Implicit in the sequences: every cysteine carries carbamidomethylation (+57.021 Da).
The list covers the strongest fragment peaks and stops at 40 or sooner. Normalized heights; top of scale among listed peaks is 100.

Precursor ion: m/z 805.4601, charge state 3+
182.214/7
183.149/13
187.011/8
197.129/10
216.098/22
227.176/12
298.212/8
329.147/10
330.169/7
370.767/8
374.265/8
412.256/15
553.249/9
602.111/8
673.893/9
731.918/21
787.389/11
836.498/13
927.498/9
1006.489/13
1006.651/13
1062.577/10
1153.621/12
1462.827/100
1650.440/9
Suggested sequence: [Acetyl]-ASQVNALLLPVIESTPLHQITK
Reliability: weak, 60%
Competing matches: none
Observed mass: 2413.358 Da
Interpreted peaks: y7 at 836.498; y10 at 1153.621; y13 at 1462.827; y13(2+) at 731.918; b3 at 329.147; PV internal at 197.129; SQ internal at 216.098; LL internal at 227.176; ALL internal at 298.212; IES internal at 330.169; NALL internal at 412.256

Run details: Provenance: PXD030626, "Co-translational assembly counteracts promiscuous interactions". The sample was sourced from Saccharomyces cerevisiae. Sample details: material: affinity pull-down eluate. Protease used: trypsin. MS used: Orbitrap Fusion Lumos. Peaks come from MaxQuant's processed lists, in which most multiply charged fragments are given as 1+.